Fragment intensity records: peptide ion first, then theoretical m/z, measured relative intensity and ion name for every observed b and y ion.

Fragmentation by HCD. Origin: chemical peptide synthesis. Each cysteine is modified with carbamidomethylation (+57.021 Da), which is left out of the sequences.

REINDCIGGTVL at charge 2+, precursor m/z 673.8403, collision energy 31
132.10(13) [y1]
231.17(39) [y2]
286.15(5) [b2]
332.22(3) [y3]
394.67(13) [b6^2]
399.24(10) [b3]
446.26(3) [y5]
451.21(10) [b7^2]
479.72(18) [b8^2]
508.23(5) [b9^2]
513.28(10) [b4]
558.76(16) [b10^2]
608.29(1) [b11^2]
628.30(39) [b5]
788.34(100) [b6]
901.42(87) [b7]
958.44(38) [b8]
1015.46(46) [b9]
1116.51(85) [b10]
1215.58(14) [b11]

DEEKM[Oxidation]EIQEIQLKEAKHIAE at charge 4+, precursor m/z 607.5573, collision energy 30
148.06(38) [y1]
219.10(9) [y2]
245.08(45) [b2]
332.18(4) [y3]
374.12(5) [b3]
389.65(18) [b6^2]
446.19(5) [b7^2]
469.24(15) [y4]
502.21(9) [b4]
510.22(4) [b8^2]
512.95(5) [y13^3]
519.80(5) [y9^2]
583.83(9) [y10^2]
597.34(4) [y5]
640.37(27) [y11^2]
649.25(9) [b5]
685.37(13) [y17^3]
704.89(56) [y12^2]
728.38(25) [y18^3]
737.04(4) [b18^3]
768.92(100) [y13^2]
771.40(5) [y19^3]
778.29(71) [b6]
797.42(15) [y7]
825.46(9) [y14^2]
889.99(5) [y15^2]
891.38(11) [b7]
925.51(9) [y8]
1038.59(5) [y9]

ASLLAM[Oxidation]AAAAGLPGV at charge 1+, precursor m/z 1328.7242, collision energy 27
272.16(18) [y3]
385.24(6) [y4]
456.28(8) [b5]
513.30(3) [y6]
584.34(8) [y7]
603.32(20) [b6]
655.38(6) [y8]
674.35(39) [b7]
726.41(5) [y9]
745.39(59) [b8]
816.43(64) [b9]
873.45(24) [y10]
887.47(51) [b10]
944.49(100) [y11]
1057.57(41) [y12]

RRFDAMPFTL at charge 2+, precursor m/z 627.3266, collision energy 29
132.10(8) [y1]
233.15(39) [y2]
313.21(11) [b2]
323.67(5) [b5^2]
389.19(41) [b6^2]
437.72(30) [b7^2]
477.27(90) [y4]
511.26(64) [b8^2]
561.78(72) [b9^2]
575.30(100) [b4]
608.31(9) [y5]
646.34(10) [b5]
679.35(13) [y6]
777.38(47) [b6]
1021.50(13) [b8]
1097.54(5) [y9]

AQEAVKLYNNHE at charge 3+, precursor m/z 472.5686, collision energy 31
148.06(9) [y1]
200.10(91) [b2]
285.12(35) [y2]
329.15(12) [b3]
399.16(13) [y3]
459.23(54) [y7^2]
508.76(26) [y8^2]
509.27(10) [b9^2]
513.21(28) [y4]
544.28(47) [y9^2]
608.80(100) [y10^2]
627.35(6) [b6]
672.83(10) [y11^2]
676.27(73) [y5]
789.35(61) [y6]
917.45(33) [y7]
1016.52(8) [y8]
1017.54(6) [b9]

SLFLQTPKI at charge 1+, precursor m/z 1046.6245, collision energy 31
201.12(28) [b2]
260.20(29) [y2]
348.19(100) [b3]
357.25(90) [y3]
458.30(43) [y4]
461.28(40) [b4]
586.36(18) [y5]
589.33(12) [b5]
690.38(24) [b6]
699.44(14) [y6]
846.51(14) [y7]

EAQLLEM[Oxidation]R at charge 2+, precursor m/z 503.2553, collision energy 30
175.12(11) [y1]
201.09(8) [b2]
282.64(8) [y4^2]
322.15(37) [y2]
329.15(24) [b3]
339.19(3) [y5^2]
403.22(4) [y6^2]
442.23(5) [b4]
451.20(82) [y3]
564.28(100) [y4]
677.37(68) [y5]
805.42(19) [y6]
876.46(3) [y7]